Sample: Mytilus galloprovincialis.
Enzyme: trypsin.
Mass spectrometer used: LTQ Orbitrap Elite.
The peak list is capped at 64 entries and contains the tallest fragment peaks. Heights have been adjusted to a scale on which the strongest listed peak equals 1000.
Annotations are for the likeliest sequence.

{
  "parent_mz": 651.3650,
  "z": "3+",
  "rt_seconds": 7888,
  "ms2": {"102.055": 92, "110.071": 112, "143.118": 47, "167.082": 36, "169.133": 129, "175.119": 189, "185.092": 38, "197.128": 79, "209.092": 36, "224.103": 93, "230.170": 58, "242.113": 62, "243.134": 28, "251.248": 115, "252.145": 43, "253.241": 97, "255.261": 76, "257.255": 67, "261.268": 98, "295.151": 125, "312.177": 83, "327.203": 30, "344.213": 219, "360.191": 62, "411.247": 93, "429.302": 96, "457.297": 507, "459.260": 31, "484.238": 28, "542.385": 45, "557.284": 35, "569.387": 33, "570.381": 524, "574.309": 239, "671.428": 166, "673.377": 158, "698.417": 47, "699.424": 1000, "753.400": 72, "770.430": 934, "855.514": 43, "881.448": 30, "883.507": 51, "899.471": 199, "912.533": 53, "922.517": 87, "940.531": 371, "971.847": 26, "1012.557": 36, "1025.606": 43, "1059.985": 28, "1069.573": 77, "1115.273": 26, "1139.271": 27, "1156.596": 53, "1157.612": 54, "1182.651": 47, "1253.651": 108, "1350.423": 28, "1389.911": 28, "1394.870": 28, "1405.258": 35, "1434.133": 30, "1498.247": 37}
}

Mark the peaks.
102.055	Imm-E
110.071	Imm-H
167.082	internal PS-H2O
169.133	internal PV-CO
175.119	y1
185.092	internal PS
197.128	internal PV
224.103	internal PSG-H2O
230.170	intact tag
242.113	internal PSG
243.134	internal LE
295.151	y2-NH3
312.177	y2
344.213	b1
360.191	internal PVY
411.247	y3
429.302	a2
457.297	b2
459.260	internal PVYV
484.238	internal PSGLE
542.385	a3
557.284	y4-NH3
570.381	b3
574.309	y4
671.428	a4
673.377	y5
699.424	b4
753.400	y6-NH3
770.430	y6
855.514	a6
883.507	b6
899.471	y7
912.533	a7
922.517	b7-H2O
940.531	b7
1012.557	y8
1069.573	y9
1182.651	b9
1253.651	y11

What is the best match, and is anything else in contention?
{"(tmt)-NLLEPSGLEPVYVHR": "confident"}